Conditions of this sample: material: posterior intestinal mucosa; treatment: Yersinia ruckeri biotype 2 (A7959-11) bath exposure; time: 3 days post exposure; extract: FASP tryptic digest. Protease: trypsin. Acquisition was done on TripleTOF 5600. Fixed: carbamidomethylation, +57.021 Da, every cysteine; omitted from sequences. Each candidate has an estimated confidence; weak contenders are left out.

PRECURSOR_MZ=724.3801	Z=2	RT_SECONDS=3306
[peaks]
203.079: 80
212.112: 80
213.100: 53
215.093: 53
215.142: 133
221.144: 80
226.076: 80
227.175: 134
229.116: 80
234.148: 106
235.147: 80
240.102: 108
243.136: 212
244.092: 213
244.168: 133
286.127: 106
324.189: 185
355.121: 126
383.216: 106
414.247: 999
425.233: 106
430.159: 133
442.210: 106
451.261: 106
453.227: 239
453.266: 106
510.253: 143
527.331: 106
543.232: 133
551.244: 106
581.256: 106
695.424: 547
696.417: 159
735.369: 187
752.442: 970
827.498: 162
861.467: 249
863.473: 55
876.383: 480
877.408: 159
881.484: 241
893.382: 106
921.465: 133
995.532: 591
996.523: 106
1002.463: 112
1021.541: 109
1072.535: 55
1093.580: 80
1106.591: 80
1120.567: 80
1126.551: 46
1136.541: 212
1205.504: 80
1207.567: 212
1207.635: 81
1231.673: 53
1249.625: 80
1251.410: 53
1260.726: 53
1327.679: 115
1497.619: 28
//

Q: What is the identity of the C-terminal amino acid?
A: Arginine (R)

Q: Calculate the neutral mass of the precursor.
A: 1446.746 Da, the result of (m/z minus 1.00728) times 2.

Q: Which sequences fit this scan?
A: (-17.03)-QVLEGGEGPALPAAR (99%)

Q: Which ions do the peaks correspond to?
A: 414.25 [y4]; 527.33 [y5]; 695.42 [y7]; 752.44 [y8]; 881.48 [y9]; 995.53 [y11]; 324.19 [b3]; 453.23 [b4]; 510.25 [b5]; 863.47 [y9-H2O]; 921.47 [y10-NH3]; 243.14 [internal LE]; 244.09 [internal EGG]

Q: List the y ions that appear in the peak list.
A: y4, y5, y7, y8, y9 and y11.

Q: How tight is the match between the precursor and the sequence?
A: Calculation gives m/z 724.3806, hence an error of -0.7 ppm.

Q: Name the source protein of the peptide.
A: 6-phosphogluconolactonase (GSONMT00001957001, A0A060XDX0), residues 206 to 220; number of other genes with the same peptide: 3.

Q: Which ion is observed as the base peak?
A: The peak at m/z 414.247 is assigned to y4, which represents the last 4 residues (PAAR), charge 1+.